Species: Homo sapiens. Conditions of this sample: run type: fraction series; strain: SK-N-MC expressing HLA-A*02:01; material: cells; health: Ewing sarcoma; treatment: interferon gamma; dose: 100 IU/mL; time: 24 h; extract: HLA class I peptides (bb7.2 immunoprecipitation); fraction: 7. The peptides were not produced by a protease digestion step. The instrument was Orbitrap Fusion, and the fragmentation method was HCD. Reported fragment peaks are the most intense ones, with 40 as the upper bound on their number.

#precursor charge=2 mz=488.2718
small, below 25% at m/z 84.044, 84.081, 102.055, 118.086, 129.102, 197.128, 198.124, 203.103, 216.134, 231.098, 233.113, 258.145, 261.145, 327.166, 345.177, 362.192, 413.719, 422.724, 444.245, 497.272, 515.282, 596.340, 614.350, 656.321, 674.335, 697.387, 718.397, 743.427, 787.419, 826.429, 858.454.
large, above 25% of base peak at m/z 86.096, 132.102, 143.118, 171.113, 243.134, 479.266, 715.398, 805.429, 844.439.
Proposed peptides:
* GLSKEVTEL	very strong, 99%
Mass error: +0.6 ppm; Matched intensity: 90%; Bond coverage: 6 of 8; Protein match: Transcription factor E2F3 (E2F3, O00716); Position in protein: 258-266
Explained peaks:
- imm E-H2O, 84.044
- imm K-NH3, 84.081
- imm L/I, 86.096
- imm E, 102.055
- y1, 132.102
- a2, 143.118
- b2, 171.113
- int(SK-H2O), 198.124
- int(TE-CO), 203.103
- int(SK), 216.134
- int(TE), 231.098
- y2-H2O, 243.134
- b3, 258.145
- y2, 261.145
- int(SKE-H2O), 327.166
- int(SKE), 345.177
- y3, 362.192
- b8-H2O++, 413.719
- b8++, 422.724
- int(SKEV), 444.245
- precursor-H2O++, 479.266
- b5-H2O, 497.272
- b5, 515.282
- b6-H2O, 596.340
- b6, 614.350
- b7-H2O, 697.387
- b7, 715.398
- y6, 718.397
- y7-H2O, 787.419
- y7, 805.429
- b8-H2O, 826.429
- b8, 844.439